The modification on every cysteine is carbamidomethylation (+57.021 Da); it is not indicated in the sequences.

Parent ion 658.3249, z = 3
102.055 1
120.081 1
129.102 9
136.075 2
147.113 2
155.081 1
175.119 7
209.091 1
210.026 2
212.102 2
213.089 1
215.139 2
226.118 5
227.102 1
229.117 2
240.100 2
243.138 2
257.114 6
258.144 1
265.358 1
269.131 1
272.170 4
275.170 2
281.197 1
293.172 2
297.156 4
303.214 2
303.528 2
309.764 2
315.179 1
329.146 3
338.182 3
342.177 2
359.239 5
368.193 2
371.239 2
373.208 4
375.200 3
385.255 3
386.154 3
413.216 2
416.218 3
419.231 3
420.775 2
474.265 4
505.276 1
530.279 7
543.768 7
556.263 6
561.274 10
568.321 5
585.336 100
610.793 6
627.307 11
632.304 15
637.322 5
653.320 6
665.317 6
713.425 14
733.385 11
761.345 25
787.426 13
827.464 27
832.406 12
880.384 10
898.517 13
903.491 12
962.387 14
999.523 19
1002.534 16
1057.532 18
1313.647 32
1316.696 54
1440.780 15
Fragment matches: 175.119 is y1+ +R; 359.239 is y3+ +AI; 585.336 is y5+ +PE; 293.172 is y5++; 713.425 is y6+ +K; 827.464 is y7+ +N; 898.517 is y8+ +A; 1440.780 is y13+; 257.114 is b2+ +[Formyl]-EV; 386.154 is b3+ +E; 962.387 is b8+; 229.117 is a2+; 102.055 is Imm-E
Candidate peptides:
- [Formyl]-EVEM[Oxidation]GKEDLANKPEAIR (highly likely)
Modified residues: formylation on the N-terminus and oxidation on M4
Molecular formula: C82H137N23O31S
Calculated monoisotopic mass: 1971.9572 Da
Error: -2.2 ppm
Bond coverage: 10 of 16
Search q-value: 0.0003
Neutral mass: 1971.953 Da
Residues whose order the peaks leave open: E1-V2, G5-D8, P13-E14, A15-I16

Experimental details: Sampled organism(s): Chlamydomonas reinhardtii. Sample details: material: cells, membrane-enriched pellet; treatment: UV-B; time: 16 h; medium: High Salt Medium. Protein digestion was performed with trypsin. Spectrometer: Q Exactive HF.